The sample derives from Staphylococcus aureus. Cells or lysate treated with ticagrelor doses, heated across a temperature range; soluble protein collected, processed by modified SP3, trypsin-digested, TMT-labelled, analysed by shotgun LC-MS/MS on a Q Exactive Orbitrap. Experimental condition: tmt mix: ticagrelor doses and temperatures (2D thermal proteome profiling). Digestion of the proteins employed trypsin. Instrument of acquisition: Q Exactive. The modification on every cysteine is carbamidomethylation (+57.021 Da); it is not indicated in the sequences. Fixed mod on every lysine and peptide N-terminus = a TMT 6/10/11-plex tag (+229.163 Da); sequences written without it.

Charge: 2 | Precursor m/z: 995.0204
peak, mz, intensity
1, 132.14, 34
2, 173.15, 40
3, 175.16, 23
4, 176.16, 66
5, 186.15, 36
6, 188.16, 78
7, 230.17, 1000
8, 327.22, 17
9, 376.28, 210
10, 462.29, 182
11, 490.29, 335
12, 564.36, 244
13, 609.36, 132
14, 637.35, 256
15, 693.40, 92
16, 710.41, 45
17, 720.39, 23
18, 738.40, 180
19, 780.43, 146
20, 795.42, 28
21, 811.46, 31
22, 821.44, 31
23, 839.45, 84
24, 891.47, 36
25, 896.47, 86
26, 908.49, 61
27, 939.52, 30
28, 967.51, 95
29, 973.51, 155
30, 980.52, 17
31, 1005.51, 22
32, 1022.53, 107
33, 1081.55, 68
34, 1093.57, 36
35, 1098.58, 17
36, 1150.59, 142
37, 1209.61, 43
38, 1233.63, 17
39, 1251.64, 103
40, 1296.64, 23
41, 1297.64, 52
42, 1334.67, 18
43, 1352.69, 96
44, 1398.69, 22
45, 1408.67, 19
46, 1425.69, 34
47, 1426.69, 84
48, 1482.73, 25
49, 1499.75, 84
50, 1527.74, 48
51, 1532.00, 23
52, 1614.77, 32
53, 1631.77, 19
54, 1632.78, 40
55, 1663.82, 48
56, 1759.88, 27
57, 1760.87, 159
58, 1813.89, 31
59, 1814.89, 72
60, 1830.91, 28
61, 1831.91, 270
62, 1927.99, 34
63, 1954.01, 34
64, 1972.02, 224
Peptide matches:
1) PYFTTGANQSETSK (0.99)
Modified residues: only the fixed ones; Calculated monoisotopic mass: 1988.0257 Da; Precursor error: +0.3 ppm; Share of listed intensity explained: 70%; Bond coverage: 12 of 13; Precursor neutral mass: 1988.026 Da
Identified fragments: [(230.17, "tag ion"), (327.22, "b1"), (376.28, "y1"), (462.29, "a2"), (490.29, "b2"), (564.36, "y3"), (609.36, "a3"), (637.35, "b3"), (693.40, "y4"), (710.41, "a4"), (720.39, "b4-H2O"), (738.40, "b4"), (780.43, "y5"), (811.46, "a5"), (821.44, "b5-H2O"), (839.45, "b5"), (891.47, "y6-NH3"), (896.47, "b6"), (908.49, "y6"), (939.52, "a7"), (967.51, "b7"), (1005.51, "y7-NH3"), (1022.53, "y7"), (1081.55, "b8"), (1093.57, "y8"), (1150.59, "y9"), (1209.61, "b9"), (1233.63, "y10-H2O"), (1251.64, "y10"), (1296.64, "b10"), (1334.67, "y11-H2O"), (1352.69, "y11"), (1425.69, "b11"), (1482.73, "y12-NH3"), (1499.75, "y12")]